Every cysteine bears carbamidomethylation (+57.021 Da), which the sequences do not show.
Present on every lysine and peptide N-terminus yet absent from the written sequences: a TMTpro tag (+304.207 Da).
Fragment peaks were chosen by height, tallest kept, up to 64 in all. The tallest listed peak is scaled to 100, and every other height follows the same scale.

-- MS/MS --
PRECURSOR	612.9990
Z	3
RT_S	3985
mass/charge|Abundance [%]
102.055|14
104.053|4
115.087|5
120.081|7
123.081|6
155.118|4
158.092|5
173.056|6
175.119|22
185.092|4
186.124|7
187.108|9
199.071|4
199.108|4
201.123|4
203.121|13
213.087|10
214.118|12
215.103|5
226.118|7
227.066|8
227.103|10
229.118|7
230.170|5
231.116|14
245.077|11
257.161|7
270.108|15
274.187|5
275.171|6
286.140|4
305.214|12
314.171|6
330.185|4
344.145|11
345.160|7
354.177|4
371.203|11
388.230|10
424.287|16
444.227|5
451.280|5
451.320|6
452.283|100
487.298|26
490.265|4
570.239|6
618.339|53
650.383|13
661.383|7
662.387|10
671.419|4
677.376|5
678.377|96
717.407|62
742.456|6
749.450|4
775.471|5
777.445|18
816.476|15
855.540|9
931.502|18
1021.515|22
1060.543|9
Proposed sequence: FPEVEDVVMVNVR, probability 99%
Molecular formula: C76[13C]7H134N18[15N]2O24S
Mass error: -1.3 ppm
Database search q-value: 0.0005
Protein: Eukaryotic translation initiation factor 2 subunit 1 (EIF2S1, P05198)
Location: 13-25
Taxon: Homo sapiens
Order not shown by the fragments: P2-E3
Ion assignments: 175.119 is y1; 274.187 is y2; 388.230 is y3; 487.298 is y4; 618.339 is y5; 717.407 is y6; 816.476 is y7; 931.502 is y8; 1060.543 is y9; 452.283 is b1; 678.377 is b3; 777.445 is b4; 1021.515 is b6; 158.092 is y1-NH3; 257.161 is y2-NH3; 371.203 is y3-NH3; 424.287 is a1; 650.383 is a3; 749.450 is a4; 186.124 is internal VN-CO; 187.108 is internal DV-CO; 199.108 is internal PE-CO; 201.123 is internal EV-CO; 203.121 is internal VM-CO; 214.118 is internal VN; 215.103 is internal DV; 227.066 is internal ED-H2O; 227.103 is internal PE; 229.118 is internal EV; 231.116 is internal VM; 245.077 is internal ED; 314.171 is internal DVV; 330.185 is internal VVM; 344.145 is internal VED; 345.160 is internal MVN; 444.227 is internal VMVN; 570.239 is internal PEVED; 102.055 is immonium E; 104.053 is immonium M; 120.081 is immonium F; 305.214 is tag ion

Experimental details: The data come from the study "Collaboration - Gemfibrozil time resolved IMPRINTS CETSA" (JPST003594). The specimen is from Homo sapiens. Sample details: strain: PC3; fraction: 8. Proteins were digested with trypsin. These are HCD spectra acquired on Q Exactive.